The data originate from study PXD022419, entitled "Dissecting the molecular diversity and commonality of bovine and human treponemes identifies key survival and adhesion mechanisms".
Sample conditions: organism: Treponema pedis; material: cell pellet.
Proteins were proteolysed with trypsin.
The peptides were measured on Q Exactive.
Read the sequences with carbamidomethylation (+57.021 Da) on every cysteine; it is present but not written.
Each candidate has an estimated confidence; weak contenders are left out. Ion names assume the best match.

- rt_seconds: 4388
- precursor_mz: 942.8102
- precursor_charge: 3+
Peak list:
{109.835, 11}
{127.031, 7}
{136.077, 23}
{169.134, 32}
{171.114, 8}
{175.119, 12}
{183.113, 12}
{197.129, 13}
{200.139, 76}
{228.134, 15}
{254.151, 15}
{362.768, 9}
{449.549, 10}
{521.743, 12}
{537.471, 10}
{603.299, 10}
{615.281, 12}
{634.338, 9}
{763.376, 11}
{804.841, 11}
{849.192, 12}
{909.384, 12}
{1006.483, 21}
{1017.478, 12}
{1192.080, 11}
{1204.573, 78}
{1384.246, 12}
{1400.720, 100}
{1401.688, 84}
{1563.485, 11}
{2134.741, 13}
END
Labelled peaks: 175.119 is y1; 634.338 is y5; 763.376 is y6; 1006.483 is y8; 1204.573 is y10; 1400.720 is y12; 228.134 is b2; 615.281 is b6; 200.139 is a2; 169.134 is int(PV-CO); 171.114 is int(VA); 197.129 is int(PV)
Possible sequences:
* NISNADVDNVALSLPVPTGWEMTNLR 90%
PTMs: none
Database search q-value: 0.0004
From protein: Alpha-2-macroglobulin domain-containing protein (TPE_2584, S6A540)
Stretches of unproven order: N1-I2, S3-D6, V7-L14, P15-V16, P17-T18, G19-W20, M22-L25